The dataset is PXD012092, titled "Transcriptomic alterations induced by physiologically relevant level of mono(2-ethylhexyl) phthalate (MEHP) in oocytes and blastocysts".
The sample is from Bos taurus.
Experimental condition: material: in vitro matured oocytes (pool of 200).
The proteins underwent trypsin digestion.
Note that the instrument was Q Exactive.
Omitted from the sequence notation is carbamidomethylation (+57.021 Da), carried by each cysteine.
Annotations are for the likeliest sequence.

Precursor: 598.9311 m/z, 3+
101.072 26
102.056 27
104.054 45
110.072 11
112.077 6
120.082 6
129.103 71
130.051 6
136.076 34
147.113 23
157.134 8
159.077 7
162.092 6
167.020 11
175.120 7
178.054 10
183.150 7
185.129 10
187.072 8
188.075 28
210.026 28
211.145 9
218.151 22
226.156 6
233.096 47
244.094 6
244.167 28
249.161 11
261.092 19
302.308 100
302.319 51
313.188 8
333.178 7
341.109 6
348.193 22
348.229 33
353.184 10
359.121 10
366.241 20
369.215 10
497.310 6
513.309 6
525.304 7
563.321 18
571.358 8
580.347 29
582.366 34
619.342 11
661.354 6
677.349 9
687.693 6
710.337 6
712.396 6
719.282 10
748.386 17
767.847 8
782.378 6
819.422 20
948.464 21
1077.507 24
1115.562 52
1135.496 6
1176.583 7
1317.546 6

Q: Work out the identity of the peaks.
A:
- 102.056: Imm-E
- 104.054: Imm-M
- 129.103: y(1)-H2O+
- 147.113: y(1)+
- 218.151: y(2)+
- 233.096: a(2)+
- 244.094: internal GGE
- 261.092: b(2)+
- 333.178: y(3)+
- 359.121: internal EDGG
- 677.349: y(6)+
- 710.337: y(14)++
- 748.386: y(7)+
- 767.847: y(15)++
- 819.422: y(8)+
- 948.464: y(9)+
- 1077.507: y(10)+
- 1176.583: y(11)+

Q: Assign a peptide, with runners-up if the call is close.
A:
  MEDGGEVEEAASEKDAK	high, 99%

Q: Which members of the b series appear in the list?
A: b2.

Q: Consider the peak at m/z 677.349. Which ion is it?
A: The peak at m/z 677.349 is y(6)+: the last 6 residues (SEKDAK), charge 1+.

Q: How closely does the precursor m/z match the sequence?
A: With a calculated m/z of 598.9281, the error comes to +5.0 ppm.

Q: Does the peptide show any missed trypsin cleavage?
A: 1, C-terminal to K14.